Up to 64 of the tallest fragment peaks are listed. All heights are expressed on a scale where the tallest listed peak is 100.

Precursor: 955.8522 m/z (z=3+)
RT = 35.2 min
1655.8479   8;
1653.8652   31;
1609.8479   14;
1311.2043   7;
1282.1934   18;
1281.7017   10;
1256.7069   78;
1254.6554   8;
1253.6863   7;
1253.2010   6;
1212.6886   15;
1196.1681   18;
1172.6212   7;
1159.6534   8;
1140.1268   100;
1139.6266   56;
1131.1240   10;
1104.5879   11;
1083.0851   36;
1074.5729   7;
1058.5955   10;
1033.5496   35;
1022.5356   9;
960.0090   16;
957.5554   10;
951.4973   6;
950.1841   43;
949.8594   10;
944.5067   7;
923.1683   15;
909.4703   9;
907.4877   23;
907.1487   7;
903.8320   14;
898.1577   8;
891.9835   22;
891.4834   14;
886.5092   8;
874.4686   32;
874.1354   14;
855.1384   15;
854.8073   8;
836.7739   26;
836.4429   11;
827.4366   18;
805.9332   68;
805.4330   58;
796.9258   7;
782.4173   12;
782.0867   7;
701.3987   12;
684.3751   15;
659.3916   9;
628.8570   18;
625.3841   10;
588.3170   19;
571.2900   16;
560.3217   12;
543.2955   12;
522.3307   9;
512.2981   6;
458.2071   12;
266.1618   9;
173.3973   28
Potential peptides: {"VGFGNIIVFHKPANDPTTANIHYLVK": 0.99}
Monoisotopic mass: 2864.5337 Da
Mass error: +0.4 ppm
Share of listed intensity explained: 76%
Backbone bonds with an ion: 16 of 25
Protein's organism: Ferrimicrobium acidiphilum
Stretches of unproven order: V1-G2, P12-D15, A19-I21, Y23-K26
Interpreted peaks: 1140.1268 is y20^2 M+1 | 1256.7069 is y11 | 805.9332 is b15^2 M+1 | 805.4330 is b15^2 | 1139.6266 is y20^2 | 950.1841 is prec-17^3 | 1083.0851 is y19^2 | 1033.5496 is y18^2 | 1653.8652 is y15 | 891.9835 is y16^2 M+1 | 588.3170 is b6 | 1196.1681 is y21^2 | 1282.1934 is y23^2 M+1 | 827.4366 is y15^2 | 628.8570 is y11^2 | 960.0090 is y17^2 | 571.2900 is b6-17 | 1212.6886 is b11 | 855.1384 is y23^3 M+1 | 684.3751 is b7-17 | 891.4834 is y16^2 | 903.8320 is y24^3 | 1609.8479 is b15 | 458.2071 is b5-17 | 701.3987 is b7 | 560.3217 is a6 | 949.8594 is prec-18^3 | 1281.7017 is y23^2 | 1058.5955 is y9 | 957.5554 is y8 | 522.3307 is y4 | 659.3916 is y5 | 266.1618 is internal-HK | 1159.6534 is y10 | 854.8073 is y23^3 | 796.9258 is b15-17^2 | 1172.6212 is b22^2 | 1074.5729 is y19-17^2 | 512.2981 is internal-VFHK | 1253.2010 is y22^2 | 951.4973 is y17-17^2

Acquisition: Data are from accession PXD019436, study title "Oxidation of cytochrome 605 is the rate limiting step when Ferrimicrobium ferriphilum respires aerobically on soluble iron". Species sampled: Ferrimicrobium acidiphilum DSM 19497. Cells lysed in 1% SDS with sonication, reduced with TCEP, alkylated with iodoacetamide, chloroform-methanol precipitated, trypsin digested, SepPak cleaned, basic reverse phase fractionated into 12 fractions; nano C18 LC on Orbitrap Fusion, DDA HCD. Conditions of this sample: run type: fraction series; strain: DSM 19497; material: cells; fraction: basic reverse phase fraction 05. Digestion protease: trypsin. MS/MS on Orbitrap Fusion, fragmentation by HCD.